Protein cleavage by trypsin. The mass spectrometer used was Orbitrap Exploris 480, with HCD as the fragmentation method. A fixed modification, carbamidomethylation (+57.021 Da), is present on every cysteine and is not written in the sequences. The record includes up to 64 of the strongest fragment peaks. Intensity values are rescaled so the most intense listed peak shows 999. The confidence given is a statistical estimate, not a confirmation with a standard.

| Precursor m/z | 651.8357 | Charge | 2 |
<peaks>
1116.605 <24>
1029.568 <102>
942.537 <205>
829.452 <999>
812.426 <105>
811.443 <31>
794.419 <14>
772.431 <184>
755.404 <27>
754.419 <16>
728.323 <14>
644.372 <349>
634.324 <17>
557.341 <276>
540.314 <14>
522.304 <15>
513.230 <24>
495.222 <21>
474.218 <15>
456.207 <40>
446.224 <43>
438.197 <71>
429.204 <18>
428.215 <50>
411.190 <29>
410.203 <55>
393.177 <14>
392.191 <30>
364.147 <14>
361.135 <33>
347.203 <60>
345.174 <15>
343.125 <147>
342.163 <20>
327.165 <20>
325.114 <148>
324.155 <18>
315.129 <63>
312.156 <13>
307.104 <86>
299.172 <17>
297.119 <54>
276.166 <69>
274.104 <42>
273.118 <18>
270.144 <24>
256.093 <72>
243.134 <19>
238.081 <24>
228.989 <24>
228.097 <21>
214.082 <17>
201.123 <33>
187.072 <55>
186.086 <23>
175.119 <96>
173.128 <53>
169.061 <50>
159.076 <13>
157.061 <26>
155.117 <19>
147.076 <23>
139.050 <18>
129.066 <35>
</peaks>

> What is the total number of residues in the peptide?
The peptide is 13 residues long.

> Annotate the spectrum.
y(1) +R at 175.119, y(2) +T at 276.166, y(3) +A at 347.203, y(5) +PL at 557.341, y(6) +S at 644.372, y(7) +Q at 772.431, y(8) +G at 829.452, y(9) +L at 942.537, y(10) +S at 1029.568, y(11) +S at 1116.605, b(2) +EG at 187.072, b(3) +S at 274.104, b(4) +S at 361.135, b(5) +L at 474.218, y(5)-17 at 540.314, y(7)-18 at 754.419, y(7)-17 at 755.404, y(8)-18 at 811.443, y(8)-17 at 812.426, b(2)-18 at 169.061, b(3)-18 at 256.093, b(4)-18 at 343.125, b(5)-18 at 456.207, b(6)-18 at 513.230, b(8)-18 at 728.323, a(2) at 159.076, a(5) at 446.224, SL-28 internal at 173.128, GQ internal at 186.086, SL internal at 201.123, GQS internal at 273.118, LGQ internal at 299.172, GSSL internal at 345.174

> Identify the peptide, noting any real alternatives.
EGSSLGQSPLATR (99%)

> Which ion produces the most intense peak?
Assignment for m/z 829.452: y(8), i.e. the last 8 residues (GQSPLATR), charge 1+.

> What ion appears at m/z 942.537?
At m/z 942.537: y(9), corresponding to the last 9 residues (LGQSPLATR), charge 1+.

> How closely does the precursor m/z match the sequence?
Error in ppm: -0.5 (calculated m/z 651.8360).

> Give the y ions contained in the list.
y1, y2, y3, y5, y6, y7, y8, y9, y10 and y11.